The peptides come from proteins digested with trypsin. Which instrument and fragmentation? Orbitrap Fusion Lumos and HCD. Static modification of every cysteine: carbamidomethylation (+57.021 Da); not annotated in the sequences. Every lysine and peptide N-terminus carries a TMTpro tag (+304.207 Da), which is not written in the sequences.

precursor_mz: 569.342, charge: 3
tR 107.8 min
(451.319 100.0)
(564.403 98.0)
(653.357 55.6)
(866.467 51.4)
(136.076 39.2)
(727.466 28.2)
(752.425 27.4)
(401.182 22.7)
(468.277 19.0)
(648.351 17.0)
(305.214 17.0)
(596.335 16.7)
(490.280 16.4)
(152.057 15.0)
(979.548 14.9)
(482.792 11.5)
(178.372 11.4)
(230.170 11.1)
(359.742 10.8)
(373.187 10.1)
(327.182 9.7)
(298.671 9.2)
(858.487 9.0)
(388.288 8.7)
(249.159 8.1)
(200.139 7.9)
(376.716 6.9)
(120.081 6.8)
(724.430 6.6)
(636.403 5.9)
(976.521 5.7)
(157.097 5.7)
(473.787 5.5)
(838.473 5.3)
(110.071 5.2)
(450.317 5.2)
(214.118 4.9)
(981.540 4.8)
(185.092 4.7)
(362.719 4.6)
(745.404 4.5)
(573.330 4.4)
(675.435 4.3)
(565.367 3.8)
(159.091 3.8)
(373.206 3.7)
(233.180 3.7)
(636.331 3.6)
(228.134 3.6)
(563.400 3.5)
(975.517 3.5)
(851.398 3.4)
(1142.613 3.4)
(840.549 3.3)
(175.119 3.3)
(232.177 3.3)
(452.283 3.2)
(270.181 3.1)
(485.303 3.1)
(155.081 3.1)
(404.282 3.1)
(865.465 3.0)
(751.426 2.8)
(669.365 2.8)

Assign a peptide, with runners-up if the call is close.
#1 YQGVNLYIK (confident, 99%)

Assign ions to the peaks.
{"136.076": "imm(Y)", "157.097": "int GV", "200.139": "int NL-CO", "214.118": "int VN", "228.134": "int NL", "305.214": "cleaved tag", "451.319": "y1", "468.277": "b1", "564.403": "y2", "596.335": "b2", "636.331": "b3-NH3", "653.357": "b3", "724.430": "a4", "727.466": "y3", "752.425": "b4", "838.473": "a5", "840.549": "y4", "866.467": "b5", "979.548": "b6", "1142.613": "b7"}

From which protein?
Polyadenylate-binding protein (Pabpc4, Q6PHQ9), residues 291 to 299.